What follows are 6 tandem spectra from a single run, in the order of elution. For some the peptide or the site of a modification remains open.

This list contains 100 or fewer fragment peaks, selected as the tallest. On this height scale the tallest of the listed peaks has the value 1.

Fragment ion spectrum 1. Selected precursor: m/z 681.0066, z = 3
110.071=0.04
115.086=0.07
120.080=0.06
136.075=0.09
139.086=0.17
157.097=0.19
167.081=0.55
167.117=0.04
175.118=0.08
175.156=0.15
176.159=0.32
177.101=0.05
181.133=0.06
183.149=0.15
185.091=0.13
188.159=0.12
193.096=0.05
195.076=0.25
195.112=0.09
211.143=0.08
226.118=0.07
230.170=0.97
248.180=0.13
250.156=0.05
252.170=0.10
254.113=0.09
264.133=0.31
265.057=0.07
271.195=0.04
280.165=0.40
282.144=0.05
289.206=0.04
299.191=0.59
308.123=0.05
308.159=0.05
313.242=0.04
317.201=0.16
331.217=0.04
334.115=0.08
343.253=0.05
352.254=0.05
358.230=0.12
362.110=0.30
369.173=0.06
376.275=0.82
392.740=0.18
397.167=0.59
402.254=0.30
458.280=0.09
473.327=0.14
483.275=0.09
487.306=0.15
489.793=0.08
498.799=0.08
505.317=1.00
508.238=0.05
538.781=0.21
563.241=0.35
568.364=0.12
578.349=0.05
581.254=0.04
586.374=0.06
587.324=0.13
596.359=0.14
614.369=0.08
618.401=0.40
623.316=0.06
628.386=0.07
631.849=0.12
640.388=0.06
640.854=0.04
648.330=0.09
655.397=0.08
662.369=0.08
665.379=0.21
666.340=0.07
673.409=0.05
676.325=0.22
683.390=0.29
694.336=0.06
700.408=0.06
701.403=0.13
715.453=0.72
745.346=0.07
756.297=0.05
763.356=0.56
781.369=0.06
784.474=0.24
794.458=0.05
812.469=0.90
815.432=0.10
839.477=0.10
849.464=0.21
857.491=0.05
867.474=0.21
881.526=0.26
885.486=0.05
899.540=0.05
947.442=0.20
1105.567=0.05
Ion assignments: 376.275: y1; 505.317: y2; 618.401: y3; 715.453: y4; 358.230: y4(2+); 538.781: y7(2+); 397.167: b1; 581.254: b3; 694.336: b4; 781.369: b5; 487.306: y2-18; 784.474: y5-98; 392.740: y5-98(2+); 881.526: y6-98; 489.793: y7-98(2+); 483.275: b3-98; 563.241: b3-18; 596.359: b4-98; 676.325: b4-18; 683.390: b5-98; 763.356: b5-18; 867.474: b7-98; 947.442: b7-18; 369.173: a1; 666.340: a4; 157.097: internal-PS-28; 167.081: internal-PS-18; 167.117: internal-PP-28; 183.149: internal-PL-28; 185.091: internal-PS; 195.112: internal-PP; 211.143: internal-PL; 264.133: internal-PSP-18; 265.057: internal-PS[Phospho]; 282.144: internal-PSP; 362.110: internal-PPS[Phospho]; 230.170: tag ion
Interpretation: [TMT6plex]-S[Phospho]PSLSPSPPS[Phospho]PLEK[TMT6plex]
ID confidence: fairly high
Intensity explained: 58%
Cleavages seen: 9 of 13
Measured neutral mass: 2039.998 Da

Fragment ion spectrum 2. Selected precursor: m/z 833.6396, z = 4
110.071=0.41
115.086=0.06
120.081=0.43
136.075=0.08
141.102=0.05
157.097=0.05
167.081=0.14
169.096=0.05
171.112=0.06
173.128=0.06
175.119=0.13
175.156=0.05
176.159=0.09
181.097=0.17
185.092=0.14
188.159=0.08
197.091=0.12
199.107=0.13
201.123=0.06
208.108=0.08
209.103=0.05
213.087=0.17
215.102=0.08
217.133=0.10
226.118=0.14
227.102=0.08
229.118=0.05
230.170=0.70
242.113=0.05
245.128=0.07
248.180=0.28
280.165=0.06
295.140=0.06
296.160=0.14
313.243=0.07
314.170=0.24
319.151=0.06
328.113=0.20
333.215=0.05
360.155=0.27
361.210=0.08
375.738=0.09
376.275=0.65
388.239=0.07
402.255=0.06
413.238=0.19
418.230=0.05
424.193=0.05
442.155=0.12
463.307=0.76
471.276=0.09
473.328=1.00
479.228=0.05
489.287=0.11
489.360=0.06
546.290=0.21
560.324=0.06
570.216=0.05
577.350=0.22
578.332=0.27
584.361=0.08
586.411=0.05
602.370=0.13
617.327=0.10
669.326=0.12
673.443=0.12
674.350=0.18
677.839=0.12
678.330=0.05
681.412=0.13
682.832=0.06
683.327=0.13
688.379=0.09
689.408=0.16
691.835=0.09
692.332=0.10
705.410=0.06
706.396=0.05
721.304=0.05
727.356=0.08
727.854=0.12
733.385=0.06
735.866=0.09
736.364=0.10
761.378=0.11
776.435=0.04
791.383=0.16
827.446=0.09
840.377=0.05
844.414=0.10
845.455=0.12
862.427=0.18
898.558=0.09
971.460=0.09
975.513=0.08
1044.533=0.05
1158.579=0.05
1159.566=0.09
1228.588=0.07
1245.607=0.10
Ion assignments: 376.275: y1; 463.307: y2; 577.350: y3; 705.410: y4; 361.210: b1; 418.230: b2; 546.290: b3; 617.327: b4; 674.350: b5; 761.378: b6; 862.427: b7; 975.513: b8; 840.377: b14(2+); 560.324: y3-17; 688.379: y4-17; 844.414: b7-18; 1044.533: b9-98; 1158.579: b10-98; 1245.607: b11-98; 691.835: b12-98(2+); 727.356: b13-98(2+); 791.383: b14-98(2+); 333.215: a1; 733.385: a6; 328.113: internal-PDD; 360.155: internal-PFD; 424.193: internal-SHAQ; 442.155: internal-PDDN; 570.216: internal-PDDNQ; 110.071: imm. H; 120.081: imm. F; 230.170: tag ion; 692.332: b12-98(2+) M+1; 727.854: b13-98(2+) M+1
Interpretation: [TMT6plex]-MGQAGSTIS[Phospho]NSHAQPFDFPDDNQNSK[TMT6plex]
ID confidence: low
Runners-up: [TMT6plex]-MGQAGSTISNS[Phospho]HAQPFDFPDDNQNSK[TMT6plex] (very low)
These differ only in where the modification sits.
Measured neutral mass: 3330.529 Da

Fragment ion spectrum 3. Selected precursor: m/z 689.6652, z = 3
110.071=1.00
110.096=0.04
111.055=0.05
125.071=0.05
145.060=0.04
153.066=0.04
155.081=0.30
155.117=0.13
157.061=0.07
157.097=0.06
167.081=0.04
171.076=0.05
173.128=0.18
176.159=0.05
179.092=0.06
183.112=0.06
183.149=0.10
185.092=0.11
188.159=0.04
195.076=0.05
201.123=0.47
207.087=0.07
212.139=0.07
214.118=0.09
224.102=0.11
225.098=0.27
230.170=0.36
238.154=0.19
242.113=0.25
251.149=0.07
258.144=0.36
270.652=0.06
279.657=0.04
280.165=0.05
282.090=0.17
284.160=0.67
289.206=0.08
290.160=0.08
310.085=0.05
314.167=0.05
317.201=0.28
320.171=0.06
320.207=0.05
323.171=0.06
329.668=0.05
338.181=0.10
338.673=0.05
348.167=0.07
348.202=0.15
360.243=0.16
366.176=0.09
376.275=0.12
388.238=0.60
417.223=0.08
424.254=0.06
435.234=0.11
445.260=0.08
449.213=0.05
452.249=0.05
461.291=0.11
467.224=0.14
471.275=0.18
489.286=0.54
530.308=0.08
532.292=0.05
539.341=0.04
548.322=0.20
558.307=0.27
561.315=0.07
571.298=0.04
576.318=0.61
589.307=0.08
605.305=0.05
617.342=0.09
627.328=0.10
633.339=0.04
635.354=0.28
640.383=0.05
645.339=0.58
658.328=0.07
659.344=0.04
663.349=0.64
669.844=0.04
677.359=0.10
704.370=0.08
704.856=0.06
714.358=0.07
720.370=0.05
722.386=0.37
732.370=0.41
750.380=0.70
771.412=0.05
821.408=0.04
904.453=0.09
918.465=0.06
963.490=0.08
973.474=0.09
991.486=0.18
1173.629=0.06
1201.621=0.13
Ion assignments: 317.201: b1; 388.238: b2; 489.286: b3; 576.318: b4; 663.349: b5; 750.380: b6; 904.453: b8; 991.486: b9; 1201.621: b11; 669.844: b12(2+); 201.123: y2-98; 471.275: b3-18; 558.307: b4-18; 645.339: b5-18; 732.370: b6-18; 973.474: b9-18; 289.206: a1; 360.243: a2; 461.291: a3; 548.322: a4; 635.354: a5; 722.386: a6; 963.490: a9; 1173.629: a11; 145.060: internal-GS; 155.081: internal-PG; 157.097: internal-SP-28; 167.081: internal-SP-18; 185.092: internal-SP; 207.087: internal-HS-18; 224.102: internal-SPG-18; 225.098: internal-HS; 242.113: internal-SPG; 251.149: internal-LH; 320.171: internal-LHS-18; 338.181: internal-LHS; 348.202: internal-PLH; 435.234: internal-SPLH; 452.249: internal-PGSPL; 467.224: internal-HSLE; 589.307: internal-PGSPLH; 677.359: internal-PLHSLE; 110.071: imm. H; 230.170: tag ion
Interpretation: [TMT6plex]-SATSSSPGSPLHSLETS[Phospho]L
ID confidence: medium
Runners-up: [TMT6plex]-SATSSSPGSPLHS[Phospho]LETSL (very low); [TMT6plex]-SATSSSPGSPLHSLET[Phospho]SL (very low)
These differ only in where the modification sits.
Measured neutral mass: 2065.974 Da

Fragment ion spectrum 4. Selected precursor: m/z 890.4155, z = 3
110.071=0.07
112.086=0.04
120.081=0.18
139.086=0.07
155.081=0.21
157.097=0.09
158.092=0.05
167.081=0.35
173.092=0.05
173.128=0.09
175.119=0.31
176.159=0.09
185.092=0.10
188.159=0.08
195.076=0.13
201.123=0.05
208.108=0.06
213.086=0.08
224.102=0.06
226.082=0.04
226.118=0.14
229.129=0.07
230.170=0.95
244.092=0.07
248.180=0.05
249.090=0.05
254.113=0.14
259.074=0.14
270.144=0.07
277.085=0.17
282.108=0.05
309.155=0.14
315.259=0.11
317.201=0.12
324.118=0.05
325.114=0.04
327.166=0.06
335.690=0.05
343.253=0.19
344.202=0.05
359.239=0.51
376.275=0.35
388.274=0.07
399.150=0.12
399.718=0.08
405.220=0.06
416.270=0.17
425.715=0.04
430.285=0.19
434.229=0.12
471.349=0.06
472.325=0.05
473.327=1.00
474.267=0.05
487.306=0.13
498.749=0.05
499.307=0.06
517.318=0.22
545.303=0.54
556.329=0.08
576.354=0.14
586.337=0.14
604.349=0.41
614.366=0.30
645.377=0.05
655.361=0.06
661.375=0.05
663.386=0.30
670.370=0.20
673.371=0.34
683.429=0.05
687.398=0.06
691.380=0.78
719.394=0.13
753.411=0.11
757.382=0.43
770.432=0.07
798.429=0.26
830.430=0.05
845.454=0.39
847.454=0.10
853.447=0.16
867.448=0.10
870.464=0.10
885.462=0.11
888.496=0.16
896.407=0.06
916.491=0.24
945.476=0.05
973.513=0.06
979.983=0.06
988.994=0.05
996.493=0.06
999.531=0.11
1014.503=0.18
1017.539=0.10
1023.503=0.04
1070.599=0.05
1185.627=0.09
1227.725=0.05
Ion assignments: 376.275: y1; 473.327: y2; 719.394: y4; 847.454: y5; 317.201: b1; 416.270: b2; 487.306: b3; 896.407: b6; 830.430: y5-17; 556.329: b4-98; 670.370: b5-98; 798.429: b6-98; 885.462: b7-98; 1014.503: b8-98; 388.274: a2; 120.081: imm. F; 230.170: tag ion
Interpretation: [TMT6plex]-SVAS[Phospho]NQSEM[Oxidation]EFSSLQDMPK[TMT6plex]
ID confidence: high
Intensity explained: 27%
Cleavages seen: 8 of 18
Measured neutral mass: 2668.225 Da

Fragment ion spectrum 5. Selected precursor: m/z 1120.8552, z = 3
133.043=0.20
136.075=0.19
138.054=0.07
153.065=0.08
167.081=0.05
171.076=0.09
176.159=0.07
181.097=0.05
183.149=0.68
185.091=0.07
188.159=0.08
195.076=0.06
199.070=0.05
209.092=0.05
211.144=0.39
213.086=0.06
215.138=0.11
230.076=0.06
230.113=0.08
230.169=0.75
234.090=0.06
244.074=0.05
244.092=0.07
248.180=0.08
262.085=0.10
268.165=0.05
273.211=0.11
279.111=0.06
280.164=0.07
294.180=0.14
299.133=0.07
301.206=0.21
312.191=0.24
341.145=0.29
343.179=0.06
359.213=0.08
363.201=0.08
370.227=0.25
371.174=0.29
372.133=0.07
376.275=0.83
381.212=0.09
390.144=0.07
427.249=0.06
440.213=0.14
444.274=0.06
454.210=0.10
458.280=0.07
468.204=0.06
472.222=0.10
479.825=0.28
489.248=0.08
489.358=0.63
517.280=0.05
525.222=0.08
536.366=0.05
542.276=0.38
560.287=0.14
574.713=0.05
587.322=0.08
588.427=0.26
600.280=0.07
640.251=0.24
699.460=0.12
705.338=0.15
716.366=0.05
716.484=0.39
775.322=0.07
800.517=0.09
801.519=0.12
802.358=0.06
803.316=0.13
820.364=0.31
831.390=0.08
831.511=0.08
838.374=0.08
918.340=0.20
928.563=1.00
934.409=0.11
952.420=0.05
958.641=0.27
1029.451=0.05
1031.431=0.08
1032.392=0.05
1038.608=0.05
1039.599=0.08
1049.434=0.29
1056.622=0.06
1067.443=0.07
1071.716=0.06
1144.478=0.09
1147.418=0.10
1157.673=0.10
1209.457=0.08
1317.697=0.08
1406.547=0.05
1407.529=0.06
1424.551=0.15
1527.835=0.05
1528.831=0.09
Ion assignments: 376.275: y1; 489.358: y2; 588.427: y3; 716.484: y4; 831.511: y5; 928.563: y6; 1056.622: y7; 1157.673: y8; 1317.697: y9; 1527.835: y11; 301.206: b1; 468.204: b2; 525.222: b3; 640.251: b4; 803.316: b5; 918.340: b6; 1032.392: b7; 1147.418: b8; 699.460: y4-17; 1038.608: y7-18; 1039.599: y7-17; 370.227: b2-98; 427.249: b3-98; 542.276: b4-98; 705.338: b5-98; 820.364: b6-98; 934.409: b7-98; 1049.434: b8-98; 1209.457: b9-98; 1424.551: b11-98; 273.211: a1; 440.213: a2; 775.322: a5; 183.149: internal-PI-28; 185.091: internal-PD-28; 211.144: internal-PI; 213.086: internal-PD; 215.138: internal-IT; 230.076: internal-DN; 230.113: internal-TQ; 234.090: internal-C[Carbamidomethyl]T-28; 244.074: internal-C[Carbamidomethyl]T-18; 244.092: internal-DQ; 262.085: internal-C[Carbamidomethyl]T; 294.180: internal-PIT-18; 312.191: internal-PIT; 341.145: internal-QPD; 371.174: internal-PLC[Carbamidomethyl]; 372.133: internal-C[Carbamidomethyl]TQ-18; 390.144: internal-C[Carbamidomethyl]TQ; 472.222: internal-TPLC[Carbamidomethyl]; 600.280: internal-PLC[Carbamidomethyl]TQ; 133.043: imm. C(cam); 136.075: imm. Y; 230.169: tag ion; 1528.831: y11 M+1
Interpretation: [TMT6plex]-AS[Phospho]GDYDNDC[Carbamidomethyl]TNPITPLC[Carbamidomethyl]TQPDQVIK[TMT6plex]
ID confidence: high
Intensity explained: 76%
Cleavages seen: 18 of 24
Measured neutral mass: 3359.544 Da

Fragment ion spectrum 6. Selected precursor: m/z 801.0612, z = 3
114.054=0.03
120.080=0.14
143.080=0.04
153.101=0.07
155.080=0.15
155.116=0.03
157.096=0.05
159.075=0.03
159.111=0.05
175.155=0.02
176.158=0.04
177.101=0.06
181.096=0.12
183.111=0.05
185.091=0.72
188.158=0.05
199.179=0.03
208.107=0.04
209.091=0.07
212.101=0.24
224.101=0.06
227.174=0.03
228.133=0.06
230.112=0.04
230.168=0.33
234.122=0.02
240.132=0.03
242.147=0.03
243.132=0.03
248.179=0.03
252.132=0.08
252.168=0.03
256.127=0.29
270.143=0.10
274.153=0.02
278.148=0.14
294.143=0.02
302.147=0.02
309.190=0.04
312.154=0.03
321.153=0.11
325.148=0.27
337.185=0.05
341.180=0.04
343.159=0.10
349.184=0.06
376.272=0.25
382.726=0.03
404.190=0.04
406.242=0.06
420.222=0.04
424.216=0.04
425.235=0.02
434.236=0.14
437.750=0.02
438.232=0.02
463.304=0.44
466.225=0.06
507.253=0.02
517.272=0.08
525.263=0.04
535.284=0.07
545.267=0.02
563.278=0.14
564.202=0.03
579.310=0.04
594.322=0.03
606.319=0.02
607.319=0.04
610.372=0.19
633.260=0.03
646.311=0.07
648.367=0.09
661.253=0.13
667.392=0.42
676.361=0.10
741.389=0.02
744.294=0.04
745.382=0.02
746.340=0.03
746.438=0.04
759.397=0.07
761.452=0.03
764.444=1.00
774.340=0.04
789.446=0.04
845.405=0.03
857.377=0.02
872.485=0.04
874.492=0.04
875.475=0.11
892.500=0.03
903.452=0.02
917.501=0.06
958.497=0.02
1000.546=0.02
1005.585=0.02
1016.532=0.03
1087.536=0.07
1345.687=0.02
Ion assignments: 376.272: y1; 463.304: y2; 610.372: y3; 667.392: y4; 764.444: y5; 382.726: y5(2+); 892.500: y6; 1005.585: y7; 114.054: b1; 185.091: b2; 256.127: b3; 343.159: b4; 746.438: y5-18; 874.492: y6-18; 875.475: y6-17; 437.750: y6-18(2+); 325.148: b4-18; 424.216: b5-18; 525.263: b6-98; 157.096: a2; 228.133: a3; 143.080: internal-AA; 155.080: internal-PG; 159.075: internal-AS; 199.179: internal-LL-28; 212.101: internal-AAS-18; 227.174: internal-LL; 230.112: internal-AAS; 242.147: internal-LQ; 243.132: internal-LE; 252.132: internal-PPG; 302.147: internal-PGF; 564.202: internal-PGS[Phospho]LE; 661.253: internal-PPGS[Phospho]LE; 120.080: imm. F; 230.168: tag ion
Interpretation: [Acetyl]-AAASVT[Phospho]PPGS[Phospho]LELLQPGFSK[TMT6plex]
ID confidence: fairly high
Intensity explained: 64%
Cleavages seen: 11 of 19
Measured neutral mass: 2400.162 Da

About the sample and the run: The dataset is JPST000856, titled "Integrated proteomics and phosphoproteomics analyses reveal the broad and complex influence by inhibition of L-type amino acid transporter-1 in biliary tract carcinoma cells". The sample was prepared from Homo sapiens. Sample conditions: strain: KKU-100; material: biliary tract cancer cells; extract: IMAC phosphopeptide enrichment. Cleavage enzyme: trypsin. Source instrument: Q Exactive.